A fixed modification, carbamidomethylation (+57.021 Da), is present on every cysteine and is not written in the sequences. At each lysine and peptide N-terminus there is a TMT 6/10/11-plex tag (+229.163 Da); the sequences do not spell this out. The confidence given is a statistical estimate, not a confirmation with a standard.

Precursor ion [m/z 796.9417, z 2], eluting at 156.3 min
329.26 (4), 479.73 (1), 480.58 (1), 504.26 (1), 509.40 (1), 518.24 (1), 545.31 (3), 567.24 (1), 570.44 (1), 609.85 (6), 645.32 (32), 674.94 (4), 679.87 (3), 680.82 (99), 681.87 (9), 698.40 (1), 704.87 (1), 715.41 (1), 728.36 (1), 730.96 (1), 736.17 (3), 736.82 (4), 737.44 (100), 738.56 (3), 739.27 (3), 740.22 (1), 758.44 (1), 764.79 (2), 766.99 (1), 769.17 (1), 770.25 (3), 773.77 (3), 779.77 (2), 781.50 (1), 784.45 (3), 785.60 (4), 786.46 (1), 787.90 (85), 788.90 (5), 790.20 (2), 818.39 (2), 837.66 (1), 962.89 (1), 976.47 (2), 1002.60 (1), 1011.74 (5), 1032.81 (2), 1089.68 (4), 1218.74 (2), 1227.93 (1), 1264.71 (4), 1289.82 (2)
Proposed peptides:
1) VPASAYSAIEAALT - 90%
Modified residues: only the fixed ones
Elemental formula: C69[13C]4H118N15[15N]O23
Theoretical neutral mass: 1591.8660 Da
Error: +1.8 ppm
Explained intensity: 24%
Bonds covered: 5 of 13
Protein match: Bifunctional protein FolD (PAPYR_7243, A0ABQ8UHG2)
Taxon: Paratrimastix pyriformis
Precursor neutral mass: 1591.869 Da
Order taken from the database: P2-Y6, S7-A8, A11-T14
Annotated peaks:
504.26: y5
1264.71: y13
329.26: b1
818.39: b6
976.47: b8
1089.68: b9
1218.74: b10
787.90: precursor-H2O^2

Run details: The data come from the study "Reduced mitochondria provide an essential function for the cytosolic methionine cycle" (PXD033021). The sample comes from Paratrimastix pyriformis. The digesting enzyme was trypsin. Spectra from Orbitrap Fusion, fragmentation method CID. The fragment scans are low resolution (about ±0.5 m/z).